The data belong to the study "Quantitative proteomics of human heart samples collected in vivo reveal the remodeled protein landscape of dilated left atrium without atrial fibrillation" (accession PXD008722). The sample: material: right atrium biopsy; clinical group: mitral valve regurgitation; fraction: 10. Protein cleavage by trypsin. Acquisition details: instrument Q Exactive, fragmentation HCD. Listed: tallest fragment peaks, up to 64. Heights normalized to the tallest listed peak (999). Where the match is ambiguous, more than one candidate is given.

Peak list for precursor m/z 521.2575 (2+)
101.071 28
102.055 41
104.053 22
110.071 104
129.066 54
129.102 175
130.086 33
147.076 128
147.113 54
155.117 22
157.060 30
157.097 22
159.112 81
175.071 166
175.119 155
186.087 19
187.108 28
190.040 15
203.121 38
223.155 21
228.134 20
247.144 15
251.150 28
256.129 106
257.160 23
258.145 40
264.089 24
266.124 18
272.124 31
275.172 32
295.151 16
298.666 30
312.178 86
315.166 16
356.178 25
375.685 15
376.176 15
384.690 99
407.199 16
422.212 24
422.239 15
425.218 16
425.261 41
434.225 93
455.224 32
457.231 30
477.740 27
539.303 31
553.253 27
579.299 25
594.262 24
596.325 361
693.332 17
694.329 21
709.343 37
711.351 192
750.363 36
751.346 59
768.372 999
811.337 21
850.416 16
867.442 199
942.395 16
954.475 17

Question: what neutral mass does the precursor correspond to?
The neutral mass is 1040.500 Da, from (m/z − 1.00728) × 2.

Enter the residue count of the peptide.
10 amino acid residues.

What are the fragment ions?
  175.12 y1 +R
  312.18 y2 +H
  425.26 y3 +L
  539.30 y4 +N
  596.33 y5 +G
  298.67 y5^2
  711.35 y6 +N[Deamidated]
  356.18 y6^2
  768.37 y7 +G
  384.69 y7^2
  867.44 y8 +V
  434.23 y8^2
  954.48 y9 +S
  477.74 y9^2
  175.07 b2 +SS
  295.15 y2-17
  579.30 y5-17
  694.33 y6-17
  751.35 y7-17
  376.18 y7-17^2
  850.42 y8-17
  157.06 b2-18
  256.13 b3-18
  147.08 a2
  129.10 internal-VG-28
  157.10 internal-VG
  159.11 internal-SV-28
  187.11 internal-SV
  223.16 internal-LH-28
  228.13 internal-NL
  251.15 internal-LH
  272.12 internal-VGN[Deamidated]
  422.21 internal-GNLH
  110.07 imm(H)

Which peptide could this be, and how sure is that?
SSVGN[Deamidated]GNLHR
Assignment confidence: 0.99
Could also be: nothing close

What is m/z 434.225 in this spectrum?
At m/z 434.225: y8^2, corresponding to the last 8 residues (VGNGNLHR), charge 2+.